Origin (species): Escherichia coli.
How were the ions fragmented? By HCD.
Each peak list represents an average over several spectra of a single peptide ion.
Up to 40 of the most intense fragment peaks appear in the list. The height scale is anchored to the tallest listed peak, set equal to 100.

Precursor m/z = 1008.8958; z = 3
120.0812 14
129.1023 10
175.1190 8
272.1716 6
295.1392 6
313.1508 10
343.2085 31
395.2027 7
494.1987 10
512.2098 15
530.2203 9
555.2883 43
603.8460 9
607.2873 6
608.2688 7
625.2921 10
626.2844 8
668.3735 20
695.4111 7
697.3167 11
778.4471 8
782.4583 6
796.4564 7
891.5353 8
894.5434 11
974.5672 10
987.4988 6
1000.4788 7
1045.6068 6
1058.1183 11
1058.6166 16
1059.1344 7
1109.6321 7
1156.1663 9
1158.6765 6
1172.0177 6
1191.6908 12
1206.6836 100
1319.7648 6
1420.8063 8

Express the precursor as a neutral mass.
Result 3023.666 Da; calc: (m/z − 1.00728) × 3.

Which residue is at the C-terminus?
Residue: arginine (R).

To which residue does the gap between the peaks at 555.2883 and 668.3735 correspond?
The gap amounts to 113.0852; the matching residue is leucine or isoleucine (L/I) at residue mass 113.0841.

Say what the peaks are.
175.1190 -> y1, 272.1716 -> y2, 295.1392 -> internal PSQ-H2O, 313.1508 -> internal PSQ, 343.2085 -> y3, 512.2098 -> b5-H2O, 530.2203 -> b5, 555.2883 -> y5, 603.8460 -> y11++, 625.2921 -> b6-H2O, 668.3735 -> y6, 697.3167 -> b7-NH3, 894.5434 -> y8, 1058.1183 -> y20++, 1058.6166 -> y20++ 13C, 1059.1344 -> y20++ 13C2, 1109.6321 -> y10, 1156.1663 -> y22++, 1191.6908 -> y23++, 1206.6836 -> y11, 1319.7648 -> y12, 1420.8063 -> y13

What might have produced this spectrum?
* EANNTIAPVPKPGTTITIPSQLLLPDAPR (secure)